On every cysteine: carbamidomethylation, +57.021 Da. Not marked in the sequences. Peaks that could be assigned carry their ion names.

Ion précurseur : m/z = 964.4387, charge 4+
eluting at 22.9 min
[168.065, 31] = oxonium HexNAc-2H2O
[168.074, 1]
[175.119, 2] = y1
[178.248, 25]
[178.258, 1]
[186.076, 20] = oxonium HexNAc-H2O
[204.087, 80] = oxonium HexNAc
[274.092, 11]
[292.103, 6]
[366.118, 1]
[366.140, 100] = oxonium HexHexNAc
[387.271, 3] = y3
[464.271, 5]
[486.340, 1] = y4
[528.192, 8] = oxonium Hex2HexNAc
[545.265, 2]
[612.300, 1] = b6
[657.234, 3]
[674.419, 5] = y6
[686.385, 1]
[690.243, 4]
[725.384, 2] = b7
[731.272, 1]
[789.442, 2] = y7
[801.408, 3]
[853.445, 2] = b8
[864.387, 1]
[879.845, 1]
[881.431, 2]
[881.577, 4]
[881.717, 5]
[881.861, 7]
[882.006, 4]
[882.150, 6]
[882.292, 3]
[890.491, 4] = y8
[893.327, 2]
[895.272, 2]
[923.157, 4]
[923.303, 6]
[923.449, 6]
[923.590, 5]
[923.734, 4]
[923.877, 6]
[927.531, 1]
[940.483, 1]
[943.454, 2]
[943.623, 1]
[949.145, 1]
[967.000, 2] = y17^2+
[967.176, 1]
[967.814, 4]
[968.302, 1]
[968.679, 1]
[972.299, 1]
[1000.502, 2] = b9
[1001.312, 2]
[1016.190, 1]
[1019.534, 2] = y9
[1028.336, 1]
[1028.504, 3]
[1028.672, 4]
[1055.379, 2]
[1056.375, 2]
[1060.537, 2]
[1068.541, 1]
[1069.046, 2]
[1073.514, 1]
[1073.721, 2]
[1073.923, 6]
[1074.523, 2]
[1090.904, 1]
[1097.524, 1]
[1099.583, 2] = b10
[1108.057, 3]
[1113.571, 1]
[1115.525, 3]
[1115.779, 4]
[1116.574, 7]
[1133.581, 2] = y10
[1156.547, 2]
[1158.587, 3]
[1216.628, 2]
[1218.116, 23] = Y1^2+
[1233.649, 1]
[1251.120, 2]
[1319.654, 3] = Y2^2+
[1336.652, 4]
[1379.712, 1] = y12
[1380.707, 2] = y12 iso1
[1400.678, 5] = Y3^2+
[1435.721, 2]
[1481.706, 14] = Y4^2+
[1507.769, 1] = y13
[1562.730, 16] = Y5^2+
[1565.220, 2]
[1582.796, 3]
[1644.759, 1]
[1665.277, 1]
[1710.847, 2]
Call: LDAPTNLQFVNETDSTVLVR carrying about 1623 Da of N-glycan of unsettled composition, 0.90

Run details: This sample is of Homo sapiens origin. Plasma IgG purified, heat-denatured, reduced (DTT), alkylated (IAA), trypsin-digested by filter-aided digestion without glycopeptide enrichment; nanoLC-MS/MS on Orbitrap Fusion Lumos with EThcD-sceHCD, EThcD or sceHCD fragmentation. Conditions of this sample: material: blood plasma IgG; clinical group: healthy control. The digestion used trypsin. Recorded with HCD fragmentation (instrument: Orbitrap Fusion Lumos).